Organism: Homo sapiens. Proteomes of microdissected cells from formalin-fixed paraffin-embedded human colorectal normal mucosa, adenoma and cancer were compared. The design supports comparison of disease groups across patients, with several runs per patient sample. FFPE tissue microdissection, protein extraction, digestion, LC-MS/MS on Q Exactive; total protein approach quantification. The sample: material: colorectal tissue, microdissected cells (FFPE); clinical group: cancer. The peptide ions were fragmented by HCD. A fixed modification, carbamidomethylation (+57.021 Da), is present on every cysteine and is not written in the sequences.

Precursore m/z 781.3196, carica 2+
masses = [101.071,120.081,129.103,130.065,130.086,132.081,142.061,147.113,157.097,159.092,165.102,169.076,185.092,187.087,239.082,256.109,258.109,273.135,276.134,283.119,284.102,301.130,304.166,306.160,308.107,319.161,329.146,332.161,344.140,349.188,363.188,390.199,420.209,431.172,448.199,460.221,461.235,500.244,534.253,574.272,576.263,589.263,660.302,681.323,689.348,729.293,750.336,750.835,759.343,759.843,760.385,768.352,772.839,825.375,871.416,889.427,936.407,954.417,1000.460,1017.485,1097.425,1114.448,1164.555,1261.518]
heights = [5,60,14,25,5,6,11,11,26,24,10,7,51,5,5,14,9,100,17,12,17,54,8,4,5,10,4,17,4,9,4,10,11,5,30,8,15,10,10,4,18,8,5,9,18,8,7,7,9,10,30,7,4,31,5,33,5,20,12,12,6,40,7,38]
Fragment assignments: 120.081 [Imm-F]; 129.103 [y1-H2O]; 130.086 [y1-NH3]; 147.113 [y1]; 159.092 [Imm-W]; 273.135 [a2]; 283.119 [b2-H2O]; 284.102 [b2-NH3]; 301.130 [b2]; 308.107 [int FC]; 332.161 [y6-H2O^2+]; 363.188 [y3]; 420.209 [y4]; 431.172 [b3-NH3]; 448.199 [b3]; 534.253 [y5]; 681.323 [y6]; 750.336 [y7-H2O]; 768.352 [y7]; 825.375 [y8]; 936.407 [y9-H2O]; 954.417 [y9]; 1097.425 [y10-NH3]; 1114.448 [y10]; 1261.518 [y11]
Best candidate: NWFCEGSFNGSEK (confidence 0.90)
PTMs: only the fixed ones | Theoretical neutral mass: 1560.6303 Da | Share of listed intensity explained: 54% | Order not shown by the fragments: N1-W2, S11-E12